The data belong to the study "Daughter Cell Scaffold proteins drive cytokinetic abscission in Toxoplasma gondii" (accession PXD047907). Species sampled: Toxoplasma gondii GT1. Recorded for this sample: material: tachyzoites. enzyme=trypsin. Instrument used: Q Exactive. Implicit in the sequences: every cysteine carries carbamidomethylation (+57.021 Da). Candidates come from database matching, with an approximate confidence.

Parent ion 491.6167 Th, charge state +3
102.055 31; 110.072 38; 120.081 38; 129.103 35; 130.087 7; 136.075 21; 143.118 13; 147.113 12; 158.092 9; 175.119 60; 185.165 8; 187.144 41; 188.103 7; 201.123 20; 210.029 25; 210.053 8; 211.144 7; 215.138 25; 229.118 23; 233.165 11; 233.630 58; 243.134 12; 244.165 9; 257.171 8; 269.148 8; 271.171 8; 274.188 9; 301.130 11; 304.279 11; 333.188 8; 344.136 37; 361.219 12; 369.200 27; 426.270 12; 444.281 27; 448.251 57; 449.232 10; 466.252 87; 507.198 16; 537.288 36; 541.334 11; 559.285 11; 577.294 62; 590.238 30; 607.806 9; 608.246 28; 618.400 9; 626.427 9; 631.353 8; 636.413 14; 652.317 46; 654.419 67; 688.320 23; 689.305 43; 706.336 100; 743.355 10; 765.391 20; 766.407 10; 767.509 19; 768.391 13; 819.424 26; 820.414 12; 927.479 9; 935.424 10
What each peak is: 175.119 (y1 +R) | 274.188 (y2 +V) | 361.219 (y3 +S) | 448.251 (y4 +S) | 577.294 (y5 +E) | 706.336 (y6 +E) | 819.424 (y7 +I) | 444.281 (b4) | 541.334 (b5 +P) | 271.171 (b5++) | 654.419 (b6 +L) | 767.509 (b7 +I) | 158.092 (y1-NH3) | 559.285 (y5-H2O) | 688.320 (y6-H2O) | 689.305 (y6-NH3) | 426.270 (b4-H2O) | 636.413 (b6-H2O) | 626.427 (a6) | 102.055 (imm. E)
Proposed peptides:
- KLTTPLIEESSVR [0.99]
Modifications: none | Elemental formula: C64H113N17O22 | Calculated monoisotopic mass: 1471.8246 Da | Precursor mass error: +2.5 ppm | Share of listed intensity explained: 41% | Bond coverage: 9 of 12 | Taxon: Toxoplasma gondii | Measured neutral mass: 1471.828 Da | Order not fixed by the main ion series: K1-T4